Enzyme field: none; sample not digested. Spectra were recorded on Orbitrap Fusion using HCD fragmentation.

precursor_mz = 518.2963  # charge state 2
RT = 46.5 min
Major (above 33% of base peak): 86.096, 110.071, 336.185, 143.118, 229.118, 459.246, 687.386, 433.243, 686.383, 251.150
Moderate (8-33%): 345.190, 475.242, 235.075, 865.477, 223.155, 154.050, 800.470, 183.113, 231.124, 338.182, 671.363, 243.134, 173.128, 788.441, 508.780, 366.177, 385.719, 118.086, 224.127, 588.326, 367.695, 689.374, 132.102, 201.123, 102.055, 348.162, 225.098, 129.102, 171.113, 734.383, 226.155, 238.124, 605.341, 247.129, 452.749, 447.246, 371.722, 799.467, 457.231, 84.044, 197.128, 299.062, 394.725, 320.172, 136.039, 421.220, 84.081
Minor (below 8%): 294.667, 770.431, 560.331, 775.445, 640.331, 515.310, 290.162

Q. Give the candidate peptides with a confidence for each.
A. GLPKHLEEL 90%

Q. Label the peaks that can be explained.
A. Imm-L/I (86.096), Imm-H (110.071), a2 (143.118), y7^2 (433.243), y7 (865.477), y2-H2O (243.134), y1 (132.102), Imm-E (102.055), b2 (171.113), internal PKHLEE (734.383), internal PKHLE (605.341), b8^2 (452.749), Imm-E-H2O (84.044), Imm-K-NH3 (84.081), b7 (775.445), y5 (640.331), b5-H2O (515.310)

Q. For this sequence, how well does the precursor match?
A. Theoretical m/z = 518.2953, thus error = +1.9 ppm.

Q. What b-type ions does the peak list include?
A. b2, b7 and b8.

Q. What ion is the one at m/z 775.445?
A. For m/z 775.445, the assignment is b7: the first 7 residues (GLPKHLE), charge 1+.